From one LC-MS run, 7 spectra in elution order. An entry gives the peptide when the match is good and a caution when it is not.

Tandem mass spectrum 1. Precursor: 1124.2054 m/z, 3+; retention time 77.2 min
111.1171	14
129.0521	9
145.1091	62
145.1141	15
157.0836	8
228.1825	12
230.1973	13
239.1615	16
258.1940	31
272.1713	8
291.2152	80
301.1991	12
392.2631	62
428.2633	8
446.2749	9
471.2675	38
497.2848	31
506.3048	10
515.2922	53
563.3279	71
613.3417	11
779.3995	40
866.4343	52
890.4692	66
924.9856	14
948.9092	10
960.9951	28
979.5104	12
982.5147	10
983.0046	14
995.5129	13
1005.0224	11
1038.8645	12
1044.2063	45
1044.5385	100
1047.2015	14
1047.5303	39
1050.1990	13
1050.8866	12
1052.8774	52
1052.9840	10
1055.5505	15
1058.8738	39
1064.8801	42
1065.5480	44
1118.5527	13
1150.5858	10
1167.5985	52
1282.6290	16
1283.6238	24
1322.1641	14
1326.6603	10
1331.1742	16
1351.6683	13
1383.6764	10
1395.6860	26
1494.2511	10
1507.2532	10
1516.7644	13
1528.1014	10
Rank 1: [iTRAQ4plex]-LSTS[Phospho]PATRDEAAS[Phospho]PGAK[iTRAQ4plex]DTSLSSEGNTK[iTRAQ4plex] (80%)
Ion assignments: [(145.1091, "tag ion"), (230.1973, "a1"), (258.1940, "b1"), (291.2152, "y1"), (392.2631, "y2"), (428.2633, "b3-18"), (446.2749, "b3"), (506.3048, "y3"), (515.2922, "b4-98"), (563.3279, "y4"), (613.3417, "int. PGAK[iTRAQ4plex]D"), (779.3995, "y6"), (866.4343, "y7"), (890.4692, "y15^2"), (924.9856, "y16-98^2"), (979.5104, "y8"), (1055.5505, "b9-98"), (1167.5985, "y10"), (1282.6290, "y11"), (1283.6238, "y11+i")]

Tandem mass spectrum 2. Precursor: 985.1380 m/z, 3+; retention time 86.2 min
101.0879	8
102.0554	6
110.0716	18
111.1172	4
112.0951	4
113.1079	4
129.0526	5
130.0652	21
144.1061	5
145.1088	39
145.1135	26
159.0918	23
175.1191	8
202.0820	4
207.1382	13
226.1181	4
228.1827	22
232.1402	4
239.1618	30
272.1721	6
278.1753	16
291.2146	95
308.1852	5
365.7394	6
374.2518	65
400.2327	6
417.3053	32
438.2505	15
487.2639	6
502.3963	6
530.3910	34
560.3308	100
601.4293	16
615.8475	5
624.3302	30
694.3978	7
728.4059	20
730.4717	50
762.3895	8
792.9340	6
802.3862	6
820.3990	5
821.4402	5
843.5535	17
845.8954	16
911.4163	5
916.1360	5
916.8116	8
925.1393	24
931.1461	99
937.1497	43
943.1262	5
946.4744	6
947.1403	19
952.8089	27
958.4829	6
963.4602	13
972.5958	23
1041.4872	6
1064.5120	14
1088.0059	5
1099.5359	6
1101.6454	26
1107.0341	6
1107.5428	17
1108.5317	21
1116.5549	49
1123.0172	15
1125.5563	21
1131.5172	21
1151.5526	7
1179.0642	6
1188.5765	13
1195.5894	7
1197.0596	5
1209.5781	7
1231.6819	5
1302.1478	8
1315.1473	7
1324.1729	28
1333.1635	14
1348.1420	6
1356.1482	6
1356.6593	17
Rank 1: [iTRAQ4plex]-K[iTRAQ4plex]IAELEEERS[Phospho]QGSTSNSDWM[Oxidation]K[iTRAQ4plex] (85%) / [iTRAQ4plex]-K[iTRAQ4plex]IAELEEERSQGS[Phospho]TSNSDWM[Oxidation]K[iTRAQ4plex] (5%)
Ion assignments, assuming the first: [(102.0554, "imm. E"), (145.1088, "tag ion"), (159.0918, "imm. W"), (291.2146, "y1"), (365.7394, "b4^2"), (374.2518, "y2-64"), (417.3053, "b1"), (438.2505, "y2"), (502.3963, "a2"), (530.3910, "b2"), (560.3308, "y3-64"), (601.4293, "b3"), (615.8475, "b8^2"), (624.3302, "y3"), (728.4059, "b10-98^2"), (730.4717, "b4"), (762.3895, "y5-64"), (843.5535, "b5"), (963.4602, "y7-64"), (972.5958, "b6"), (1064.5120, "b16^2"), (1101.6454, "b7"), (1116.5549, "b18-98^2"), (1151.5526, "y9-64")]

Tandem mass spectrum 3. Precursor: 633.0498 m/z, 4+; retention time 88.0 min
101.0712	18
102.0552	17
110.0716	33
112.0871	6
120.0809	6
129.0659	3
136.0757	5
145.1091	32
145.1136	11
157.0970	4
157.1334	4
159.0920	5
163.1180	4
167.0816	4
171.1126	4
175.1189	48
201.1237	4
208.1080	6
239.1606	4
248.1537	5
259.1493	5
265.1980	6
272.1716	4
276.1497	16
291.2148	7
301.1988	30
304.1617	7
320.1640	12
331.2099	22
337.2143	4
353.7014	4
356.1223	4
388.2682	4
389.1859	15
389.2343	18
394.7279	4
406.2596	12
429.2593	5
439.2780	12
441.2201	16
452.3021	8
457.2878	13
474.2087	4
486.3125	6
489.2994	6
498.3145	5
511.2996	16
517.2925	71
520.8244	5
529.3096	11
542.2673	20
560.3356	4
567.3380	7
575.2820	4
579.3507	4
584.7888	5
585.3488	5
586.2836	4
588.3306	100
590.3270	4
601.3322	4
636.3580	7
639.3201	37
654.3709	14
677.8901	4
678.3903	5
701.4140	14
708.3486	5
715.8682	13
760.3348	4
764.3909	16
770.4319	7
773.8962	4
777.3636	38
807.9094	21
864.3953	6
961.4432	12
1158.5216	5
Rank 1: [iTRAQ4plex]-MLQAISPK[iTRAQ4plex]QS[Phospho]PSSS[Phospho]PTHER (80%)
Ion assignments: [(101.0712, "imm. Q"), (102.0552, "imm. E"), (110.0716, "imm. H"), (112.0871, "imm. R-17"), (145.1091, "tag ion"), (175.1189, "y1"), (201.1237, "int. IS"), (248.1537, "a1"), (276.1497, "b1"), (304.1617, "y2"), (320.1640, "y5^2"), (389.2343, "b2"), (439.2780, "int. SPK[iTRAQ4plex]-18"), (441.2201, "y3"), (457.2878, "int. SPK[iTRAQ4plex]"), (489.2994, "a3"), (498.3145, "int. PK[iTRAQ4plex]Q"), (517.2925, "b3"), (542.2673, "y4"), (560.3356, "a4"), (579.3507, "b8^2"), (585.3488, "int. SPK[iTRAQ4plex]Q"), (588.3306, "b4"), (639.3201, "y5"), (677.8901, "b10-98^2"), (678.3903, "b10-98^2+i"), (701.4140, "b5"), (708.3486, "y6-98"), (770.4319, "b6-18")]

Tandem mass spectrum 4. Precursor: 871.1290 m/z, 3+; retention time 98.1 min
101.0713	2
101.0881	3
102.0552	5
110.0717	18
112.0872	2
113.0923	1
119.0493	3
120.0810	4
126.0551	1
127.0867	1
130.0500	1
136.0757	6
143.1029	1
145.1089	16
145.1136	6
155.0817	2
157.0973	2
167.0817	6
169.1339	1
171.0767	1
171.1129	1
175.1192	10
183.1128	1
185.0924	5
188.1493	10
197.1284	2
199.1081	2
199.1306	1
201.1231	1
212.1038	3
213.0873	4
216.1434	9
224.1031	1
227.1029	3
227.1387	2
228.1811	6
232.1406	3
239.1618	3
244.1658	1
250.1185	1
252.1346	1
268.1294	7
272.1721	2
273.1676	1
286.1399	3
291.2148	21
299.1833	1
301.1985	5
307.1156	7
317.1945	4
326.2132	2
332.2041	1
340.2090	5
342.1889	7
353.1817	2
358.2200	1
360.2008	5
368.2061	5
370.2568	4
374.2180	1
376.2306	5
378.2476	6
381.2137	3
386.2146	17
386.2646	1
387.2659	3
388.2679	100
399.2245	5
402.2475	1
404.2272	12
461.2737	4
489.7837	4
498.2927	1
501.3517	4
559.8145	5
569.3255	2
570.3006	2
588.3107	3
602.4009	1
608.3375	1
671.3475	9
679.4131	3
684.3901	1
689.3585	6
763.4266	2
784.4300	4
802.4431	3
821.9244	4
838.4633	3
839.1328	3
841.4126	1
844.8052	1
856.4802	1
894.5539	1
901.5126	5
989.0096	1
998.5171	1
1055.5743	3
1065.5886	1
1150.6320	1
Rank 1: [iTRAQ4plex]-ATSPSTLVSTGPSSRS[Phospho]PATTLPK[iTRAQ4plex] (65%) / [iTRAQ4plex]-ATSPSTLVSTGPSS[Phospho]RSPATTLPK[iTRAQ4plex] (10%) / [iTRAQ4plex]-ATSPSTLVSTGPS[Phospho]SRSPATTLPK[iTRAQ4plex] (10%) / [iTRAQ4plex]-ATSPSTLVSTGPSSRSPAT[Phospho]TLPK[iTRAQ4plex] (10%)
Ion assignments, assuming the first: [(112.0872, "imm. R-17"), (127.0867, "int. GP-28"), (145.1089, "tag ion"), (155.0817, "int. GP"), (157.0973, "int. SP-28"), (167.0817, "int. SP-18"), (185.0924, "int. SP"), (188.1493, "a1"), (216.1434, "b1"), (268.1294, "int. TSP-18"), (286.1399, "int. TSP"), (291.2148, "y1"), (299.1833, "b2-18"), (317.1945, "b2"), (370.2568, "y2-18"), (376.2306, "a3"), (386.2146, "b3-18"), (388.2679, "y2"), (399.2245, "int. PSTL"), (404.2272, "b3"), (498.2927, "int. PSTLV"), (501.3517, "y3"), (570.3006, "b5-18"), (588.3107, "b5"), (602.4009, "y4"), (671.3475, "b6-18"), (684.3901, "y12-98^2"), (689.3585, "b6"), (763.4266, "y14-98^2"), (784.4300, "b7-18"), (802.4431, "b7"), (821.9244, "b16-98^2"), (838.4633, "prec-98^3"), (856.4802, "y16-98^2"), (901.5126, "b8")]

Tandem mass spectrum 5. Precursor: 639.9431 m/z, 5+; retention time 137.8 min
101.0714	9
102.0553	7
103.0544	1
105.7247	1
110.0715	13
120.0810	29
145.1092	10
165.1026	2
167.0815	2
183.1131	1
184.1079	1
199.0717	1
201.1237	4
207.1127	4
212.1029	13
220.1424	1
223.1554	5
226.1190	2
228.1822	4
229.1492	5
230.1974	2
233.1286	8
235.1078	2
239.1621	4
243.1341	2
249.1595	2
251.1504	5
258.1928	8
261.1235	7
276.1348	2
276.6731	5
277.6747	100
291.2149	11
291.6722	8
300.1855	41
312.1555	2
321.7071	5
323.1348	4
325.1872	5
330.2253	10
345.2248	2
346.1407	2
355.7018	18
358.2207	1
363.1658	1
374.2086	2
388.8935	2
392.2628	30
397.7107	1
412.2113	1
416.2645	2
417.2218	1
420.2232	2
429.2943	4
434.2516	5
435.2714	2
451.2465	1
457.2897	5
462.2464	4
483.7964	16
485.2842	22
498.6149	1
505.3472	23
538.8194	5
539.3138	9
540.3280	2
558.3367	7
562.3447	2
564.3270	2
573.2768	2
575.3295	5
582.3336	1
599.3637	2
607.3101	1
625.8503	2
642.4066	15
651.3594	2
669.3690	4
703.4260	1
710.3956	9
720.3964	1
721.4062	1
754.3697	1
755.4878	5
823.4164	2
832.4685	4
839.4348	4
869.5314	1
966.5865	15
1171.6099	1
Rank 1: [iTRAQ4plex]-LSAS[Phospho]PQEVGK[iTRAQ4plex]PYLESFQPNLHITK[iTRAQ4plex] (99%)
Ion assignments: [(101.0714, "imm. Q"), (102.0553, "imm. E"), (110.0715, "imm. H"), (120.0810, "imm. F"), (145.1092, "tag ion"), (230.1974, "a1"), (258.1928, "b1"), (291.2149, "y1"), (321.7071, "y4^2"), (325.1872, "int. PNL"), (345.2248, "b2"), (363.1658, "int. SFQ"), (374.2086, "int. PYL"), (392.2628, "y2"), (416.2645, "b3"), (429.2943, "int. VGK[iTRAQ4plex]"), (435.2714, "y6^2"), (462.2464, "int. PNLH"), (483.7964, "y7^2"), (485.2842, "b4-98"), (505.3472, "y3"), (538.8194, "y8-18^2"), (539.3138, "y8-17^2"), (558.3367, "int. EVGK[iTRAQ4plex]"), (575.3295, "int. PNLHI"), (582.3336, "b5-98"), (642.4066, "y4"), (710.3956, "b6-98"), (720.3964, "y11-18^2"), (755.4878, "y5"), (839.4348, "b7-98"), (869.5314, "y6"), (966.5865, "y7")]

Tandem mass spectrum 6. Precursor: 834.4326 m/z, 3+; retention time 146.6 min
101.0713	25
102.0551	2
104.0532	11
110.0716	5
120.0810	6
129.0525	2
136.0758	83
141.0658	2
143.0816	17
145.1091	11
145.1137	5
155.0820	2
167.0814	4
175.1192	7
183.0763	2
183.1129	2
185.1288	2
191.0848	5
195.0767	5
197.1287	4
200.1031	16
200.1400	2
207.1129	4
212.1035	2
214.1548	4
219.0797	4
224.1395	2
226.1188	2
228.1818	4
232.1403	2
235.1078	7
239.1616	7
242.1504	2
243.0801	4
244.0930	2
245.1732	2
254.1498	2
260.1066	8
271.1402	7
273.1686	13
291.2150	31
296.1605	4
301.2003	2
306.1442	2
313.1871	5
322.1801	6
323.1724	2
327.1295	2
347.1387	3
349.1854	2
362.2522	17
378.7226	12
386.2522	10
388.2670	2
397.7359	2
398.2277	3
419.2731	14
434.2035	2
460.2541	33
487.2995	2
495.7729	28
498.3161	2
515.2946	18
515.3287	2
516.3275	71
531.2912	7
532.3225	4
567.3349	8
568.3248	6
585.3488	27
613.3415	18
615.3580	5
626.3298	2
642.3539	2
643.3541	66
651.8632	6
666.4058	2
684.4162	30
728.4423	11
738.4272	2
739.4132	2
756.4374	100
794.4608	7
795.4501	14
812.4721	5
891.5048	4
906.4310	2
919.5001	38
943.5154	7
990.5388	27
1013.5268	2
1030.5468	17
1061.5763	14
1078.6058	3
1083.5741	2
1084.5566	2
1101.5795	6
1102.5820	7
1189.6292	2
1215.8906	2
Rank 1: [iTRAQ4plex]-QIEQLYAAQLASMQVS[Phospho]PGAK[iTRAQ4plex] (99%)
Ion assignments: [(101.0713, "imm. Q"), (102.0551, "imm. E"), (104.0532, "imm. M"), (136.0758, "imm. Y"), (143.0816, "int. AA"), (145.1091, "tag ion"), (155.0820, "int. PG"), (185.1288, "int. LA"), (191.0848, "int. SM-28"), (200.1031, "int. AQ"), (207.1129, "int. YA-28"), (214.1548, "int. QL-28"), (219.0797, "int. SM"), (226.1188, "int. PGA"), (235.1078, "int. YA"), (242.1504, "int. QL"), (245.1732, "a1"), (260.1066, "int. MQ"), (271.1402, "int. AAQ"), (273.1686, "b1"), (291.2150, "y1"), (306.1442, "int. YAA"), (313.1871, "int. AQL"), (347.1387, "int. SMQ"), (362.2522, "y2"), (386.2522, "b2"), (419.2731, "y3"), (434.2035, "int. YAAQ"), (487.2995, "a3"), (498.3161, "y4-18"), (515.2946, "b3"), (516.3275, "y4"), (585.3488, "y5-98"), (615.3580, "a4"), (626.3298, "b4-17"), (643.3541, "b4"), (684.4162, "y6-98"), (728.4423, "a5"), (738.4272, "b5-18"), (739.4132, "b5-17"), (756.4374, "b5"), (812.4721, "y7-98"), (891.5048, "a6"), (919.5001, "b6"), (943.5154, "y8-98"), (990.5388, "b7"), (1030.5468, "y9-98"), (1061.5763, "b8"), (1101.5795, "y10-98"), (1102.5820, "y10-98+i"), (1189.6292, "b9")]

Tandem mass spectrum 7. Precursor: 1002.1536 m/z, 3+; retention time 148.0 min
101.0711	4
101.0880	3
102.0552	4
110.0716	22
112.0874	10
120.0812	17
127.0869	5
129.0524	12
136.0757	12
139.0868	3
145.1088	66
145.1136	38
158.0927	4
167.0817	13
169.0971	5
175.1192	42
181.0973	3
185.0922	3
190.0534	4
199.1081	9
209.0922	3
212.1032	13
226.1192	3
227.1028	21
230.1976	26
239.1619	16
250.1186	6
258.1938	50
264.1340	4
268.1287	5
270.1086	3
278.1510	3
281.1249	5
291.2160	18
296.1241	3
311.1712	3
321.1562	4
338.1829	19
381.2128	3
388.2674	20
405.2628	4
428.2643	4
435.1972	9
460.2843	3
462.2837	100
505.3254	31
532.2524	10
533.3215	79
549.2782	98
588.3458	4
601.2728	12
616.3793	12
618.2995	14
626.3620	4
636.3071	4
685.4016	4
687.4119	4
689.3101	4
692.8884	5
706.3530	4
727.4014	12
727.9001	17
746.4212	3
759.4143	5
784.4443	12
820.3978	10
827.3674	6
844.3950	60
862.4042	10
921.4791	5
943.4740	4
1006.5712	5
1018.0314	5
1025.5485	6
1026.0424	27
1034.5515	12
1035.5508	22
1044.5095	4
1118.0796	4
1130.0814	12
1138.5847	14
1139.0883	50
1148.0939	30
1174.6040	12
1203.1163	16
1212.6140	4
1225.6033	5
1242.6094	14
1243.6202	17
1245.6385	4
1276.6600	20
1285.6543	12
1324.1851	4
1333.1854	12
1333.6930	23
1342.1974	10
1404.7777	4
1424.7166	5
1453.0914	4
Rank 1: [iTRAQ4plex]-LFGAPEPSTIARS[Phospho]LPTTVPES[Phospho]PNYR (55%) / [iTRAQ4plex]-LFGAPEPS[Phospho]TIARSLPTTVPES[Phospho]PNYR (30%) / [iTRAQ4plex]-LFGAPEPST[Phospho]IARSLPTTVPES[Phospho]PNYR (10%)
Ion assignments, assuming the first: [(102.0552, "imm. E"), (112.0874, "imm. R-17"), (120.0812, "imm. F"), (136.0757, "imm. Y"), (145.1088, "tag ion"), (158.0927, "y1-17"), (167.0817, "int. PS-18"), (169.0971, "int. AP"), (175.1192, "y1"), (181.0973, "int. PT-18"), (185.0922, "int. PS"), (199.1081, "int. PT"), (209.0922, "int. PE-18"), (212.1032, "int. PN"), (226.1192, "int. GAP"), (227.1028, "int. PE"), (230.1976, "a1"), (258.1938, "b1"), (321.1562, "y2-17"), (338.1829, "y2"), (405.2628, "b2"), (435.1972, "y3-17"), (462.2837, "b3"), (505.3254, "a4"), (532.2524, "y4-17"), (533.3215, "b4"), (549.2782, "y4"), (618.2995, "y5-98"), (626.3620, "int. PSTIAR"), (692.8884, "b12^2"), (727.4014, "b13-98^2"), (727.9001, "b13-98^2+i"), (759.4143, "b6"), (844.3950, "y7-98"), (1044.5095, "y9-98"), (1242.6094, "y11-98"), (1243.6202, "y11-98+i")]

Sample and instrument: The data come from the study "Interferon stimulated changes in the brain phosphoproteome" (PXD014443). Taxonomy: Mus musculus. Sample details: material: primary astrocytes; extract: singly phosphorylated peptides; fraction: 2. Enzyme used for proteolysis: trypsin. Spectrometer: Q Exactive.